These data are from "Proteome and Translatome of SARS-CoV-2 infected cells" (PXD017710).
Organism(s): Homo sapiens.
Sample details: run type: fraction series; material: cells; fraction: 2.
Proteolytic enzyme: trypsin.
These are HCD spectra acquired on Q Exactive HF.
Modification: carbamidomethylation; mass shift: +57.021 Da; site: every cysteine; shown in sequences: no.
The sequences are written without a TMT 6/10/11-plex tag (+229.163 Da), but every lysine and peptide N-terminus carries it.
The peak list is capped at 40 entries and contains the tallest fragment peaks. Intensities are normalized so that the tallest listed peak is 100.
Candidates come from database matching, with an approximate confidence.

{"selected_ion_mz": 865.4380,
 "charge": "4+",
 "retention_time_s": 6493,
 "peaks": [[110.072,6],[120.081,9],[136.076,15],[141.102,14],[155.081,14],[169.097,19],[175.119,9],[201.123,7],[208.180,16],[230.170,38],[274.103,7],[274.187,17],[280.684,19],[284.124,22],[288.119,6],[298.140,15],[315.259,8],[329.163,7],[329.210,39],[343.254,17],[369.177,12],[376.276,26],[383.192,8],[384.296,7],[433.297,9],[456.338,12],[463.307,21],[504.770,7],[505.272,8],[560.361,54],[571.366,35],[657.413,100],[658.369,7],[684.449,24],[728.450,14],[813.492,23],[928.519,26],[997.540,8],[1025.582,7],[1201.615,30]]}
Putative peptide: LIDLEDSADVGDQPGEVGYSGSPAEAPPSK [0.90]
Mods: only the fixed ones
Matched intensity: 85%
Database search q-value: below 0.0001
From protein: RalBP1-associated Eps domain-containing protein 1 (REPS1, Q96D71)
Taxon: Homo sapiens
Measured neutral mass: 3457.723 Da
Fragment ions:
m/z 657.41: y4+
m/z 560.36: y3+
m/z 329.21: y4++
m/z 230.17: cleaved tag
m/z 571.37: b3+
m/z 1201.62: b9+
m/z 376.28: y1+
m/z 928.52: b6+
m/z 684.45: b4+
m/z 813.49: b5+
m/z 284.12: internal PGE
m/z 463.31: y2+
m/z 169.10: internal PA
m/z 280.68: y3++
m/z 343.25: b1+
m/z 298.14: internal PAE
m/z 136.08: Imm-Y
m/z 141.10: internal PA-CO
m/z 155.08: internal PG
m/z 728.45: y5+
m/z 456.34: b2+
m/z 369.18: internal PAEA
m/z 997.54: b7-H2O+
m/z 383.19: internal PGEV
m/z 315.26: a1+
m/z 274.10: internal DSA
m/z 1025.58: y8+